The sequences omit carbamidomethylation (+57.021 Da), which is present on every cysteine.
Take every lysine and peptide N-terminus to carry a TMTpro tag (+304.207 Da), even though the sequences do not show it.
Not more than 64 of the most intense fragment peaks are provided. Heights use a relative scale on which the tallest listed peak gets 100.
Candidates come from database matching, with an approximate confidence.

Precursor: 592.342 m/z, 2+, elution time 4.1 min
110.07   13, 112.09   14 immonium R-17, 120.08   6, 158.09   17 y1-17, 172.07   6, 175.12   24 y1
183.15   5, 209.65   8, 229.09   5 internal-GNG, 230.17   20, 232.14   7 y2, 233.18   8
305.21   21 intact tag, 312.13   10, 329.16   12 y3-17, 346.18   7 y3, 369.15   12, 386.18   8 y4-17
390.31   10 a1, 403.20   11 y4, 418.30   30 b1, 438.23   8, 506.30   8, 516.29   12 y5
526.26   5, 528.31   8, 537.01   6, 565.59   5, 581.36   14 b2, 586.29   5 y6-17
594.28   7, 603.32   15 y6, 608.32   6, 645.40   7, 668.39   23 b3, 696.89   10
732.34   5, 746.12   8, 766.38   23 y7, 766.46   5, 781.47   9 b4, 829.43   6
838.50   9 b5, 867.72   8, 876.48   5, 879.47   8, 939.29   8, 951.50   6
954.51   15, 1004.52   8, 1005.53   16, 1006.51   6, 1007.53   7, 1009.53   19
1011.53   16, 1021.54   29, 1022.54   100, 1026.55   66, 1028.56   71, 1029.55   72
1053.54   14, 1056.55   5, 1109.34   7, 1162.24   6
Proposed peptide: LYSLGNGR
Confidence in the match: 99%
Formula: C46[13C]7H87N13[15N]2O15
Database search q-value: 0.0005
Source protein: 2',3'-cyclic-nucleotide 3'-phosphodiesterase (CNP, P09543)
Location: 372-379
Protein's organism: Homo sapiens
Residues the ladder does not order: none

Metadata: The sample material stems from Homo sapiens. Experimental condition: run type: fraction series; material: spinal cord tissue; extract: high-pH reversed-phase peptide fraction; fraction: 06. Enzyme used for proteolysis: trypsin. Instrument and fragmentation method: Orbitrap Astral, HCD.